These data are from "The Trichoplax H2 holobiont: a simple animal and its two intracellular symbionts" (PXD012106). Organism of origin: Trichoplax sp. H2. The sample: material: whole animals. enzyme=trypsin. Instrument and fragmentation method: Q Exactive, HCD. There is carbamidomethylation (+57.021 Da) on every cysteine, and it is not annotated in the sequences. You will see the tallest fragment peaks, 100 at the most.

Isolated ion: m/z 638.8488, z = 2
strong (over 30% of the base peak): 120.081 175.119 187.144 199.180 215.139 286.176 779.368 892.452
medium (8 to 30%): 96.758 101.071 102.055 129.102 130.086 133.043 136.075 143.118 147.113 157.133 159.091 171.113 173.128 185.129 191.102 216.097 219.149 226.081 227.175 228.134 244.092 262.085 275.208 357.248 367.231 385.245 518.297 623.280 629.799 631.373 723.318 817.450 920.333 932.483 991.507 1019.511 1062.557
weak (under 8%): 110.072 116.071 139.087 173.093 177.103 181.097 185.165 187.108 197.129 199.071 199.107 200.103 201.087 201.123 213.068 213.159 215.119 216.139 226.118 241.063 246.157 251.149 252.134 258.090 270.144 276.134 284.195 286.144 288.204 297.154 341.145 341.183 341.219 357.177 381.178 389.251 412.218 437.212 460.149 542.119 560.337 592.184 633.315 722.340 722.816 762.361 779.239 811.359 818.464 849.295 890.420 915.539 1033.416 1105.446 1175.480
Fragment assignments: immonium E (102.055), immonium F (120.081), int(AV-CO) (143.118), int(IA-CO) (157.133), int(AV) (171.113), y1 (175.119), int(IA) (185.129), int(VI-CO) (185.165), a2 (187.144), b2-H2O (197.129), int(VI) (213.159), b2 (215.139), int(IAV) (284.195), b3 (286.176), int(AVIG) (341.219), a4 (357.248), b4-H2O (367.231), y7-H2O++ (381.178), b4 (385.245), y3 (437.212), y5 (623.280), y6 (722.340), y7 (779.368), y8 (892.452), y10 (1062.557)
Peptide candidates: {"TIAVIGVGEFDR": "99%"}
Modified residues: none; Matched intensity: 52%; Bonds covered: 8 of 11; Measured neutral mass: 1275.683 Da; Order not fixed by the main ion series: T1-I2, G8-E9, F10-D11
Another precursor seems to contribute: CPSDWLETLR, 2+, precursor 638.80. Ions: b2 (258.090), y2 (288.204), y3 (389.251), b4 (460.149), y4 (518.297), y5 (631.373), y7 (932.483), y8 (1019.511)